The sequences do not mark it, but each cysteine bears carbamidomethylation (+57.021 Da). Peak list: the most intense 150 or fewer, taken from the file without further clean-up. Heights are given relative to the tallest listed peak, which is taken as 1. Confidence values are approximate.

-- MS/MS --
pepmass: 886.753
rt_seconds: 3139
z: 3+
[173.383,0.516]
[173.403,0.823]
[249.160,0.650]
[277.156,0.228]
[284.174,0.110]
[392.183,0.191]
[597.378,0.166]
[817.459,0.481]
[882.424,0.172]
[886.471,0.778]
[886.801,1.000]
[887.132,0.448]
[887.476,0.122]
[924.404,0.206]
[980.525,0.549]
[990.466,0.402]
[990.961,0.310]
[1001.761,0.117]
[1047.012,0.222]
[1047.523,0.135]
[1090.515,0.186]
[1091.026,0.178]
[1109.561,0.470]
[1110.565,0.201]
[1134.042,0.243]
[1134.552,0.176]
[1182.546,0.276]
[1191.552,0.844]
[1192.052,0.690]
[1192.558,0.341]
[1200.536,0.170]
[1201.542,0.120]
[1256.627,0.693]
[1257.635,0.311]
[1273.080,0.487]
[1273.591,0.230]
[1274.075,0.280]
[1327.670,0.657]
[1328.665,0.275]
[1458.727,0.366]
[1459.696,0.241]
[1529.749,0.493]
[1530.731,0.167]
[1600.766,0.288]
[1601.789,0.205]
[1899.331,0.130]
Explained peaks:
* 284.174 = y2
* 597.378 = y5
* 817.459 = y7
* 980.525 = y8
* 1109.561 = y9
* 1256.627 = y10
* 1327.670 = y11
* 1458.727 = y12
* 1529.749 = y13
* 1600.766 = y14
* 882.424 = y15^2
* 990.466 = y17^2
* 1047.012 = y18^2
* 1090.515 = y19^2
* 1134.042 = y20^2
* 1191.552 = y21^2
* 1273.080 = y22^2
* 277.156 = b2
* 392.183 = b3
* 1200.536 = b11
* 1182.546 = b11-H2O
* 249.160 = a2
* 990.961 = y17^2 13C
* 1091.026 = y19^2 13C
* 1110.565 = y9 13C
* 1134.552 = y20^2 13C
* 1192.052 = y21^2 13C
* 1192.558 = y21^2 13C2
* 1201.542 = b11 13C
* 1257.635 = y10 13C
* 1273.591 = y22^2 13C
* 1328.665 = y11 13C
Shortlist: {"IYDSSLSEYAAMAFEYGYSLIHK": "firm, 99%"}
Molecular formula: C123H176N26O38S
Monoisotopic mass: 2657.2360 Da
Share of listed intensity explained: 68%
Backbone bonds with an ion: 17 of 22
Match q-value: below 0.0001
Source protein: Multifunctional 2-oxoglutarate metabolism enzyme (kgd, A0A0D8FS52)
Residues: 1004-1026
Species: Ferrimicrobium acidiphilum
Order not fixed by the main ion series: S7-E8, G17-Y18, S19-I21, H22-K23

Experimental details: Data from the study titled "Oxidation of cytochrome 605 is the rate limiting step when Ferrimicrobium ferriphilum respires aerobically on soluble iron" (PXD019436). Sample from Ferrimicrobium acidiphilum DSM 19497. The protease here was trypsin. Spectra were recorded on Orbitrap Fusion using HCD fragmentation.